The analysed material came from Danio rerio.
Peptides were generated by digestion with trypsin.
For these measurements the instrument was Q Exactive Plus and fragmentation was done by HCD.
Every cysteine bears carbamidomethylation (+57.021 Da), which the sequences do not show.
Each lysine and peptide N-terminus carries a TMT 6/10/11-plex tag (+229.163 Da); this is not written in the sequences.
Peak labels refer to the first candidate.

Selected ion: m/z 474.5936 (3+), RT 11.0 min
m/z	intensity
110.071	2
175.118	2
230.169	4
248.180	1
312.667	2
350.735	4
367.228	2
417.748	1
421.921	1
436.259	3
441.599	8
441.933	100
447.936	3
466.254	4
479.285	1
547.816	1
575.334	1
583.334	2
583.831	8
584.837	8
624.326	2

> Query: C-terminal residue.
The residue is arginine (R).

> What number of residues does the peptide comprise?
The peptide is 7 residues long.

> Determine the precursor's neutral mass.
1420.759 Da. Working: subtract the proton mass 1.00728 from the m/z, then multiply by 3.

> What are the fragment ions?
* 110.071 = H immonium
* 175.118 = y1
* 230.169 = cleaved tag
* 312.667 = b3(2+)
* 350.735 = y4-H3PO4(2+)
* 367.228 = b1
* 441.933 = prec-H3PO4(3+)
* 479.285 = y6-H3PO4(2+)
* 575.334 = b6-H3PO4(2+)
* 624.326 = b3

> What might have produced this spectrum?
HQEVKS(+79.97)R (confidence 0.90)

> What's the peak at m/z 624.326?
The ion observed at m/z 624.326 is b3. It represents the first 3 residues (HQE), charge 1+.

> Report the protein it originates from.
Specifically androgen-regulated gene protein (LOC101883471, A0A8M2B998), residues 485 to 491.